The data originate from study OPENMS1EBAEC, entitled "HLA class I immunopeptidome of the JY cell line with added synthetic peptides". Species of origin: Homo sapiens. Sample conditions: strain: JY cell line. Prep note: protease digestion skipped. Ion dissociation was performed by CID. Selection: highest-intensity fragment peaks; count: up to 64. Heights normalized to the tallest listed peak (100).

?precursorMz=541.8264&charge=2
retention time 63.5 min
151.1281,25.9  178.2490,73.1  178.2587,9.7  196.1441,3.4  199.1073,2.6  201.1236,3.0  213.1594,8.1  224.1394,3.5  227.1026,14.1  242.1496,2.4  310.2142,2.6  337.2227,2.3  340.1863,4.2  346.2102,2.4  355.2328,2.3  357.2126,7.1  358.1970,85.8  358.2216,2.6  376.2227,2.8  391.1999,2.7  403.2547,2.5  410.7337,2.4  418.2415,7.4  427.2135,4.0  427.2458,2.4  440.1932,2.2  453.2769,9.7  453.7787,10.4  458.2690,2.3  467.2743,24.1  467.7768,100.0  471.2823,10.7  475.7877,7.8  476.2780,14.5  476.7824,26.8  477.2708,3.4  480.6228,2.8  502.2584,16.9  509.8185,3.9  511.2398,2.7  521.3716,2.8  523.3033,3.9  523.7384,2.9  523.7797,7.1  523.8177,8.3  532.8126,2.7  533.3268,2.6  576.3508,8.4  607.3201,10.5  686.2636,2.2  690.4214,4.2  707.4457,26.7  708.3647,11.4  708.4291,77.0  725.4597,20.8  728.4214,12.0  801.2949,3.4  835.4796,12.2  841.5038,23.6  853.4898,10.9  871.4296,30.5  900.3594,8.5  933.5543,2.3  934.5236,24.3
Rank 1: QLIKELPEL
Est. probability: 0.99
PTMs: none | Mass error: -0.1 ppm | Bond coverage: 5 of 8 | Organism: Homo sapiens | Observed mass: 1081.638 Da
Peak identities: 199.1073 (int. PE-CO) | 224.1394 (b2-H2O) | 227.1026 (int. PE) | 242.1496 (b2) | 337.2227 (b3-H2O) | 340.1863 (y3-H2O) | 355.2328 (b3) | 358.1970 (y3) | 453.2769 (y4-H2O) | 467.2743 (b8-H2O^2) | 471.2823 (y4) | 476.2780 (b8^2) | 532.8126 (precursor-H2O^2) | 707.4457 (b6-H2O) | 708.4291 (b6-NH3) | 725.4597 (b6) | 728.4214 (y6) | 841.5038 (y7) | 933.5543 (b8-H2O) | 934.5236 (b8-NH3)